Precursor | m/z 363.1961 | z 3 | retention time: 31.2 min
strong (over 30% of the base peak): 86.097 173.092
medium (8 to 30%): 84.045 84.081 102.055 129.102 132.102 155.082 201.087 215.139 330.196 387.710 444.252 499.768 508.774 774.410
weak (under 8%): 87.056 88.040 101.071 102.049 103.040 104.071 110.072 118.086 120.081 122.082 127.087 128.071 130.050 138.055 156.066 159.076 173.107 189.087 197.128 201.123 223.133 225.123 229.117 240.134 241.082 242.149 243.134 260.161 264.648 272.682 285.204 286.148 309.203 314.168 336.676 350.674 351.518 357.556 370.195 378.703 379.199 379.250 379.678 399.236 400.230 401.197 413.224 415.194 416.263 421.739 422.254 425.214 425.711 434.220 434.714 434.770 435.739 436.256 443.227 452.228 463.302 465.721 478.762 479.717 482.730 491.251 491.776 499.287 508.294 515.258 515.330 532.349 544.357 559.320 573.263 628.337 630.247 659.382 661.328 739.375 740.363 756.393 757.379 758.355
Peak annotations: y1 +L at 132.102, y2 +Q at 260.161, y4 +RK at 544.357, y4^2+ at 272.682, y5 +D at 659.382, y5^2+ at 330.196, y6 +D at 774.410, y6^2+ at 387.710, y7^2+ +I at 444.252, y8^2+ +E at 508.774, b2 +AE at 201.087, b3 +I at 314.168, y2-H2O at 242.149, y2-NH3 at 243.134, y6-H2O at 756.393, y6-NH3 at 757.379, y6-H2O^2+ at 378.703, y6-NH3^2+ at 379.199, y7-NH3^2+ at 435.739, y8-H2O^2+ at 499.768, a2 at 173.092, int ID-CO at 201.123, int ID at 229.117, int RK at 285.204, int DRK at 400.230, int DDRK at 515.258, E-H2O immonium at 84.045, K-NH3 immonium at 84.081, L/I immonium at 86.097, D immonium at 88.040, Q immonium at 101.071, E immonium at 102.055
Ranked matches: {"AEIDDRKQL": "99%"}
Chemical formula: C45H78N14O17
Monoisotopic mass: 1086.5669 Da
Precursor error: -0.4 ppm
Matched intensity: 66%
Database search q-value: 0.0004
Protein match: Regulation of nuclear pre-mRNA domain-containing protein 1A (RPRD1A, Q96P16)
Protein's organism: Homo sapiens
Observed mass: 1086.566 Da

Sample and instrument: The sample was taken from Homo sapiens. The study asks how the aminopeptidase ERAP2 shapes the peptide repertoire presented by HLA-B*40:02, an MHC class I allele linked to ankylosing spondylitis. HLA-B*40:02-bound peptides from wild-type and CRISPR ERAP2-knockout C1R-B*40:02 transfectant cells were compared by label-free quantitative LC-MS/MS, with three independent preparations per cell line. Experimental condition: strain: HMy2.C1R transfected with HLA-B*40:02; material: B lymphoblastoid cells; extract: HLA class I-bound peptides (W6/32 immunoaffinity, acid elution). Keep in mind that nobody digested this sample with a protease before measuring it. Fragmentation: HCD; instrument: Q Exactive.